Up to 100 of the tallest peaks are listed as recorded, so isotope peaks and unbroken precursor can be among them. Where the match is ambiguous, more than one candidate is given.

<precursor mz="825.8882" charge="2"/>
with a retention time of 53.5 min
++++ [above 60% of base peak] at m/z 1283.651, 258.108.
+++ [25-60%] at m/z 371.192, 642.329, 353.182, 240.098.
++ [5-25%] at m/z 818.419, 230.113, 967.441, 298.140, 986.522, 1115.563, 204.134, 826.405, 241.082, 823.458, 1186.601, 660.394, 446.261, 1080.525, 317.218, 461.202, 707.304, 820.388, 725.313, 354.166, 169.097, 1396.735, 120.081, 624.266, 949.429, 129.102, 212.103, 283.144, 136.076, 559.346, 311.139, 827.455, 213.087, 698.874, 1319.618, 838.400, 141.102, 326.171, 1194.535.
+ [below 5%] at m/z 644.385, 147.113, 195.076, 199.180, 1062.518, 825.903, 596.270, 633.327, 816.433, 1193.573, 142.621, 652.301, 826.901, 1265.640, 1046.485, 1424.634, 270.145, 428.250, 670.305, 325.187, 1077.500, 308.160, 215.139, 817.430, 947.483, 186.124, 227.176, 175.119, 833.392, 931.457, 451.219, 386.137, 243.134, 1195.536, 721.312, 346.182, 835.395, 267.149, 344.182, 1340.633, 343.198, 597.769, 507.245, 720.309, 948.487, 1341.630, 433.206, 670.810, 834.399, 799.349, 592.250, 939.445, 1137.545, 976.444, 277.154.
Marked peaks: imm F = 120.081; a2 = 283.144; imm Y = 136.076; b2 = 311.139; y6 = 644.385; y8 = 816.433; y11 = 1193.573; y10 = 1046.485; y8 isotope = 817.430; y1 = 175.119; y9 = 931.457; y3 = 346.182; y12 = 1340.633; b5 = 720.309; y12 isotope = 1341.630
Candidate sequences:
1. YFFFDDGN(deam)GLKGNR: 65%
2. none of these: 35%

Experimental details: The sample was taken from Homo sapiens. Recorded for this sample: strain: RD cell line; EV-A71 strain H; material: cells; medium: DMEM with 2% FBS; treatment: EV-A71 infection + Pien Tze Huang; dose: 20 µg/mL Pien Tze Huang; MOI 0.01; time: 24 h. The protease used was trypsin. How were the spectra acquired? On Q Exactive HF, using HCD.